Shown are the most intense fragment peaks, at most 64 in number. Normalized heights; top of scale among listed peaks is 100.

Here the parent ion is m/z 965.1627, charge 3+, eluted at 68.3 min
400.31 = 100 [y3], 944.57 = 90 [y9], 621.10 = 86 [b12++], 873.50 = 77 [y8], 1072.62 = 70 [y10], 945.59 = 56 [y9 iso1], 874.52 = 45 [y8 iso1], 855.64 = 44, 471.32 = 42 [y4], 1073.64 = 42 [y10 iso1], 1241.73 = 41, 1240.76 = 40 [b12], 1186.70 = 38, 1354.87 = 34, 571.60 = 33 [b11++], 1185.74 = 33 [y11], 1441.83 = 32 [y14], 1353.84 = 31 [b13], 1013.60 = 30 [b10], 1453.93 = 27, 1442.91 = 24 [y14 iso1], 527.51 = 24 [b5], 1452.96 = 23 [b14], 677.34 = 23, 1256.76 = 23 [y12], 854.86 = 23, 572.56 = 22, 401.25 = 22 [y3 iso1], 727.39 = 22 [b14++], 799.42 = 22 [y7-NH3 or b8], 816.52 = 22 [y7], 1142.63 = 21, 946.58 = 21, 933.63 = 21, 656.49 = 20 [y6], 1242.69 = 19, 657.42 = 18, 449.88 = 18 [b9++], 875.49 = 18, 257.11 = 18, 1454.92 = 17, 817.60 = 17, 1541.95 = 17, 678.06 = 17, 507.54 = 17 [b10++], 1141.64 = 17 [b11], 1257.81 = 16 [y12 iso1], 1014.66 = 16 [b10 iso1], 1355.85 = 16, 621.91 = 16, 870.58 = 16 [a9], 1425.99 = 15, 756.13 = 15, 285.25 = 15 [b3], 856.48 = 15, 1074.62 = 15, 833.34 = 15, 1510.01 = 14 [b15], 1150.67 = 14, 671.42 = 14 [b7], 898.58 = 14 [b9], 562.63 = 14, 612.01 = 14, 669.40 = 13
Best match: RAGIEGSQVDQVIVGQALQAGC(cam)GQAPQR (near certain)
PTMs: carbamidomethylation on C22
Molecular formula: C119H201N41O41S
Precursor error: +1.3 ppm
Explained intensity: 65%
Backbone bonds with an ion: 19 of 27
Protein match: Acetyl-CoA acetyltransferase (TGME49_301120, A0A125YTZ3)
Residues: 59-86
Species: Toxoplasma gondii
Measured neutral mass: 2892.466 Da
Order not fixed by the main ion series: R1-G3, I4-E5, G6-S7, Q8-V9, G23-Q24, P26-R28

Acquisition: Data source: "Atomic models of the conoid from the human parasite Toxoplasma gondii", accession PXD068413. The biological material was derived from Toxoplasma gondii. Proteolysis was carried out with trypsin. Tandem mass spectra were obtained on Orbitrap Eclipse. Low-resolution MS/MS; allow 0.5 m/z on fragment masses.